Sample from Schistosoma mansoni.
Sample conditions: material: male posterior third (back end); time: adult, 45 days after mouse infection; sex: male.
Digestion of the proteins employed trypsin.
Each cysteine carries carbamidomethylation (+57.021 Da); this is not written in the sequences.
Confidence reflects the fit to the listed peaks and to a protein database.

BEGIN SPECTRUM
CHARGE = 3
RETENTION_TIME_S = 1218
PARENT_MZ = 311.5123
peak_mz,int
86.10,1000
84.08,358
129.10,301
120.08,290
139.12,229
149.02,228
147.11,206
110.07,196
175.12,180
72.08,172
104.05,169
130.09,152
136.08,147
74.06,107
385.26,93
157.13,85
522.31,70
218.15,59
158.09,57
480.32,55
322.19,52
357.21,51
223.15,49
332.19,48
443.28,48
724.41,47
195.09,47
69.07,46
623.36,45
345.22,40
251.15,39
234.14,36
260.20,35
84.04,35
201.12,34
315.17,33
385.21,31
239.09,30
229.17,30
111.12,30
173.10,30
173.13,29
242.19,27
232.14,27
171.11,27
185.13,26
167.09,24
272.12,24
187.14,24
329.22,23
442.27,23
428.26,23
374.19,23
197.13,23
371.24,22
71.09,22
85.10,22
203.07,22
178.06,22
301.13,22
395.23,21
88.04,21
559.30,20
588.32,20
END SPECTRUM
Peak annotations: y1 (147.11), y1(2+) (74.06), y2 (218.15), y3 (332.19), b2 (242.19), b3 (357.21), y1-H2O (129.10), y1-NH3 (130.09), y2-NH3 (201.12), y3-NH3 (315.17), a3 (329.22), K-NH3 immonium (84.08), L/I immonium (86.10), D immonium (88.04), M immonium (104.05)
Top candidate: LKDIMNAK
Conf.: 0.99
Alternatives: n/a
Modifications: none; Elemental formula: C40H73N11O12S; Explained intensity: 47%; Backbone bonds with an ion: 5 of 7; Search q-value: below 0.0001; Observed mass: 931.515 Da; Stretches of unproven order: L1-K2, I4-M5